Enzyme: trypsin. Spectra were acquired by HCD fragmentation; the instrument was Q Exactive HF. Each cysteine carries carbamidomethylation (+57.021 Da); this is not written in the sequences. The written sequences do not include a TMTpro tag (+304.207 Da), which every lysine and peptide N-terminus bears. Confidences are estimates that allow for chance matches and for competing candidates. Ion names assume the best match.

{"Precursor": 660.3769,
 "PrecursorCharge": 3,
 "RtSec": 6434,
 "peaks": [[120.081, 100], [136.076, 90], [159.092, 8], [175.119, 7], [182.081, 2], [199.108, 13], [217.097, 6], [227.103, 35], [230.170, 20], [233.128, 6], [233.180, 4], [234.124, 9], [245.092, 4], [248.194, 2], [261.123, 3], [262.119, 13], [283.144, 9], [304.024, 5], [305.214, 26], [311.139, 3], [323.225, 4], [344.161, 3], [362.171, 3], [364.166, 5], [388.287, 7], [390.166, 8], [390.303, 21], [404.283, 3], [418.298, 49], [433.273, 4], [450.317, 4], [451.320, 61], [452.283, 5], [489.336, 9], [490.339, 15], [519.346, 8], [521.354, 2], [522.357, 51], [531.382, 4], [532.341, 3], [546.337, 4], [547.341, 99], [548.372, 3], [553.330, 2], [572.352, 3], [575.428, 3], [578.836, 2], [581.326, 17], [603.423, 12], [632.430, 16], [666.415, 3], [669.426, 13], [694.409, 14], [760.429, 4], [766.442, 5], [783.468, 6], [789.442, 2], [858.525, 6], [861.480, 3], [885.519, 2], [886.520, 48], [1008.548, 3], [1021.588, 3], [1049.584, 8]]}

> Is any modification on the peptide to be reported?
No, none.

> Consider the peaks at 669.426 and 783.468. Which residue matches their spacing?
The gap is 114.042, which matches asparagine (N), residue mass 114.043.

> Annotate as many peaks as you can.
Imm-F at 120.081, Imm-Y at 136.076, internal-PE-CO at 199.108, internal-PE at 227.103, internal-FN-CO at 234.124, internal-FN at 262.119, internal-YF-CO at 283.144, whole tag at 305.214, internal-YF at 311.139, internal-PEY at 390.166, a(1) at 390.303, b(1) at 418.298, y(1) at 451.320, a(2) at 519.346, y(2) at 522.357, b(2) at 547.341, a(3) at 632.430, y(3) at 669.426, y(4)-NH3 at 766.442, y(4) at 783.468, a(5) at 858.525, b(5) at 886.520, a(6) at 1021.588, b(6) at 1049.584

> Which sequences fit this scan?
IEIPEYFNFAK 99%

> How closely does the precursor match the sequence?
The deviation from the calculated m/z of 660.3760 is +1.4 ppm.